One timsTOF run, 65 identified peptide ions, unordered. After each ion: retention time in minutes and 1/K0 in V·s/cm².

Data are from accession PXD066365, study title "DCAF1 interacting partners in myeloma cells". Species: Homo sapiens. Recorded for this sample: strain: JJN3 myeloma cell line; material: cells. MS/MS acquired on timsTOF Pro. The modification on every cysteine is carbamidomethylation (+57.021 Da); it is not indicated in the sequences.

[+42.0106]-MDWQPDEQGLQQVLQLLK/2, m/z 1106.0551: 118.9 min, 1/K0 1.322
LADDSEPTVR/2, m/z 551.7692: 37.8 min, 1/K0 0.828
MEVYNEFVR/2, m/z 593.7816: 70.4 min, 1/K0 0.902
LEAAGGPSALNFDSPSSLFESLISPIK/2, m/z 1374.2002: 116.1 min, 1/K0 1.386
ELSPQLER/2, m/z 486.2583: 37.9 min, 1/K0 0.826
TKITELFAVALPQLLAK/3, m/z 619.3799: 108.6 min, 1/K0 0.942
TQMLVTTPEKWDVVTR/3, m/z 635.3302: 80.7 min, 1/K0 0.854
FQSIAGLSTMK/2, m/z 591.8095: 69.0 min, 1/K0 0.894
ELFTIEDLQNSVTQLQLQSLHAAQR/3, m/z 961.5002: 108.9 min, 1/K0 1.161
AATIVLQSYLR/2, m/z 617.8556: 81.4 min, 1/K0 0.911
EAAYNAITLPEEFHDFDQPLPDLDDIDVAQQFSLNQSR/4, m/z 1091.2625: 112.0 min, 1/K0 1.143
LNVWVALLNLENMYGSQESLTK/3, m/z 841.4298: 117.6 min, 1/K0 0.954
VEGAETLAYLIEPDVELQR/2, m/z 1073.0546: 104.2 min, 1/K0 1.192
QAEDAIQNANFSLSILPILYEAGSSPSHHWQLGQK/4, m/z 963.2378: 108.3 min, 1/K0 1.151
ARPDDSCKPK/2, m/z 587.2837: 74.7 min, 1/K0 0.863
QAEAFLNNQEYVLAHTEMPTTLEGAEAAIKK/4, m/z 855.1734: 96.5 min, 1/K0 1.061
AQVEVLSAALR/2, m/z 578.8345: 70.3 min, 1/K0 0.881
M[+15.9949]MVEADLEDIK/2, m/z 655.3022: 55.1 min, 1/K0 0.912
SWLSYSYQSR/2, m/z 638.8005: 70.1 min, 1/K0 0.921
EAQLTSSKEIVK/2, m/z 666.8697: 37.4 min, 1/K0 0.958
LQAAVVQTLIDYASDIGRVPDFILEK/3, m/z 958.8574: 118.6 min, 1/K0 1.032
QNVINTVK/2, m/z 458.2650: 83.4 min, 1/K0 0.796
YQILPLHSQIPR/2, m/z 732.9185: 70.3 min, 1/K0 1.004
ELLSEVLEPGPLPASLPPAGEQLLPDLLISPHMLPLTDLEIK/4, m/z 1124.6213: 118.7 min, 1/K0 1.235
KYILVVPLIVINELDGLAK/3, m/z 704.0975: 115.9 min, 1/K0 0.980
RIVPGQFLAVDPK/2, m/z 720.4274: 70.7 min, 1/K0 1.008
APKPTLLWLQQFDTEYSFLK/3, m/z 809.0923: 108.9 min, 1/K0 0.967
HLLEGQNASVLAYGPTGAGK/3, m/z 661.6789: 67.7 min, 1/K0 0.932
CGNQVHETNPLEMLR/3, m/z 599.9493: 70.9 min, 1/K0 0.826
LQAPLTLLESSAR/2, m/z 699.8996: 90.5 min, 1/K0 1.012
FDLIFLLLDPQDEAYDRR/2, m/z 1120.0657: 113.4 min, 1/K0 1.276
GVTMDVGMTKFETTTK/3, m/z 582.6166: 67.8 min, 1/K0 0.785
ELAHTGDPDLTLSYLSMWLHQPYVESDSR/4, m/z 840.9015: 108.9 min, 1/K0 1.065
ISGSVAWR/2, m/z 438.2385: 45.9 min, 1/K0 0.764
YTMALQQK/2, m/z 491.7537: 42.3 min, 1/K0 0.835
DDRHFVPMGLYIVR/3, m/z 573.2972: 85.2 min, 1/K0 0.815
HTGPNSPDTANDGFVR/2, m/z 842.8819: 40.8 min, 1/K0 1.036
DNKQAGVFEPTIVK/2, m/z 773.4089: 61.5 min, 1/K0 1.000
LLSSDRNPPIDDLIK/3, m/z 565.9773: 76.0 min, 1/K0 0.790
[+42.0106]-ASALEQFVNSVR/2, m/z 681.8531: 110.9 min, 1/K0 0.996
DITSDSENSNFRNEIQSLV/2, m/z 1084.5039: 98.8 min, 1/K0 1.182
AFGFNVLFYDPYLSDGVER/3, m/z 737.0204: 112.4 min, 1/K0 0.937
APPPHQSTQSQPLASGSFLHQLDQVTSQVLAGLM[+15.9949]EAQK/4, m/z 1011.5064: 112.6 min, 1/K0 1.192
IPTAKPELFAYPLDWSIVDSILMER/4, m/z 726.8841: 116.8 min, 1/K0 0.985
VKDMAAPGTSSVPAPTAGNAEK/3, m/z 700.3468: 49.0 min, 1/K0 0.870
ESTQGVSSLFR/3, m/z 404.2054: 64.9 min, 1/K0 0.751
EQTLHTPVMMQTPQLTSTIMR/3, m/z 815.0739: 90.1 min, 1/K0 0.920
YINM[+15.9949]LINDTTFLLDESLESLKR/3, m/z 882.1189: 114.8 min, 1/K0 1.081
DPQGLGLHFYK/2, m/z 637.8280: 68.2 min, 1/K0 0.950
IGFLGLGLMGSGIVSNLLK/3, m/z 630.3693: 117.5 min, 1/K0 0.951
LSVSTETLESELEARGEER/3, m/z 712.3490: 82.3 min, 1/K0 0.928
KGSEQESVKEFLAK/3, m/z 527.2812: 47.2 min, 1/K0 0.806
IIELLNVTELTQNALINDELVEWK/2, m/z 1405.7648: 116.9 min, 1/K0 1.401
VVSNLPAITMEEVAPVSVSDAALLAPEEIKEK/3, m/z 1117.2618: 107.0 min, 1/K0 1.139
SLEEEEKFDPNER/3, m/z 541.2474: 49.7 min, 1/K0 0.785
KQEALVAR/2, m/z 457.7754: 11.8 min, 1/K0 0.792
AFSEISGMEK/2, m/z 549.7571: 53.9 min, 1/K0 0.829
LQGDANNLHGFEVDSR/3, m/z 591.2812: 56.6 min, 1/K0 0.841
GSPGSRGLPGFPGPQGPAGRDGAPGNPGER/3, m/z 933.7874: 91.2 min, 1/K0 0.991
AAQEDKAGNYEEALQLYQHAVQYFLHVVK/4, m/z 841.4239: 112.6 min, 1/K0 1.028
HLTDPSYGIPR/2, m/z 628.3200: 50.2 min, 1/K0 0.916
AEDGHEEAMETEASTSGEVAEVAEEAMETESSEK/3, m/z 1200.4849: 97.3 min, 1/K0 1.108
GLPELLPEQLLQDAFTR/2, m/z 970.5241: 115.3 min, 1/K0 1.157
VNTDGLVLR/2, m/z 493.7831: 55.8 min, 1/K0 0.819
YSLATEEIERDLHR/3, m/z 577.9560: 67.9 min, 1/K0 0.825